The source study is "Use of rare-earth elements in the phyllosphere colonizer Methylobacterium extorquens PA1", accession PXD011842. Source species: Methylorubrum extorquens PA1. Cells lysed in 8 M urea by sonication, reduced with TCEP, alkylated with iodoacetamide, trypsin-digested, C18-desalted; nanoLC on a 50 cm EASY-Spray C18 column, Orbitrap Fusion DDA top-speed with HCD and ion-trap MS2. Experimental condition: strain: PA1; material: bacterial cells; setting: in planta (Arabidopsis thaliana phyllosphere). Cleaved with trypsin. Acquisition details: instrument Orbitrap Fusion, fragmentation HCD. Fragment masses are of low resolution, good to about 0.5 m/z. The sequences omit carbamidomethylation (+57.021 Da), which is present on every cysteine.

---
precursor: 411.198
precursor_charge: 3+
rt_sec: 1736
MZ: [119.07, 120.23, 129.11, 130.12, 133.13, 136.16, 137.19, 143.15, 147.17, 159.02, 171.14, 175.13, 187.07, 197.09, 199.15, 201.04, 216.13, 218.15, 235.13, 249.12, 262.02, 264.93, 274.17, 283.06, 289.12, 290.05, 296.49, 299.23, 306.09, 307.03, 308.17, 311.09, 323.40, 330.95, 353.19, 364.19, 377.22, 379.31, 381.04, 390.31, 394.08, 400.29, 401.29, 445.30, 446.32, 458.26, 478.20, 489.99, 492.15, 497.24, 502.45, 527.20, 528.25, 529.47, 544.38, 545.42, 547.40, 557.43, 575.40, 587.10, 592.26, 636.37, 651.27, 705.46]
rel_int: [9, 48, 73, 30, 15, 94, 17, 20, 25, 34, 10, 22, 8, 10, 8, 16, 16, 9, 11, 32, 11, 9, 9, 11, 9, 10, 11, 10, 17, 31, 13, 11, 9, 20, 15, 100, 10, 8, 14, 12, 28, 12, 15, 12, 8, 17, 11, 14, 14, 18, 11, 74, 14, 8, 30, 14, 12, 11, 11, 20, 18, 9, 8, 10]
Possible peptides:
1. SKFDNLYGCK - 99%
Elemental formula: C54H82N14O17S; Share of listed intensity explained: 42%; Backbone bonds with an ion: 7 of 9; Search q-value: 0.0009; Protein's organism: Methylorubrum extorquens; Residues whose order the peaks leave open: S1-K2, F3-D4
Assignments: 120.23 immonium F | 129.11 y1-H2O | 136.16 immonium Y | 147.17 y1 | 216.13 b2 | 289.12 y2-H2O | 307.03 y2 | 353.19 b6²⁺ | 364.19 y3 | 478.20 b4 | 527.20 y4 | 528.25 y4 13C | 592.26 b5